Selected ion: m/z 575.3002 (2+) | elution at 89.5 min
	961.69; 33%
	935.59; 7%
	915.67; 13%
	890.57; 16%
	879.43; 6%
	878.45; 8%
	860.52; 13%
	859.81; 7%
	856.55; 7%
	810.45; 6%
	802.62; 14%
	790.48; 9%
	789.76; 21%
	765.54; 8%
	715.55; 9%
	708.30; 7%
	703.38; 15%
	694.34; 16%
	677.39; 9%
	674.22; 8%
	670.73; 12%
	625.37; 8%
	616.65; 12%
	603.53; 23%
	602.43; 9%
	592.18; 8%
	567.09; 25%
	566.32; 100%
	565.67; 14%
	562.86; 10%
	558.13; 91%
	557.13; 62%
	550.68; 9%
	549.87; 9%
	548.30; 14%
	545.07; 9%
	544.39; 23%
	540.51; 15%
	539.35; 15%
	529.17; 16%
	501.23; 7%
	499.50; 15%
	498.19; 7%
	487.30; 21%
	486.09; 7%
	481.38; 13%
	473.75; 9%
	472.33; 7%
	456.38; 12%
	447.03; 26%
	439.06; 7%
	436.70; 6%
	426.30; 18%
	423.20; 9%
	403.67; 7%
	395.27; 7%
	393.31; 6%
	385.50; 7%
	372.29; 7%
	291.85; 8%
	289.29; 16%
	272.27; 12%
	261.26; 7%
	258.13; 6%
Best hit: TSATWFALSR(+10) (very strong, 99%)
Modifications: a heavy SILAC label on R10
Chemical formula: C46[13C]6H78N10[15N]4O15
Calculated monoisotopic mass: 1148.5854 Da
Matched intensity: 28%
Backbone bonds with an ion: 7 of 9
Measured neutral mass: 1148.586 Da
Fragment annotation: 272.27: y(2), 385.50: y(3), 395.27: y(6)²⁺, 456.38: y(4), 481.38: y(8)²⁺, 566.32: precursor-H2O²⁺, 603.53: y(5), 694.34: b(6), 765.54: b(7), 860.52: b(8)-H2O, 878.45: b(8), 890.57: y(7), 961.69: y(8)

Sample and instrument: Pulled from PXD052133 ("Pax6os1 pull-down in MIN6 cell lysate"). The sample was obtained from Mus musculus. Protease for the digest: trypsin. Fragment spectra were generated by CID and measured on Orbitrap Fusion. Fragment tolerance: 0.5 m/z.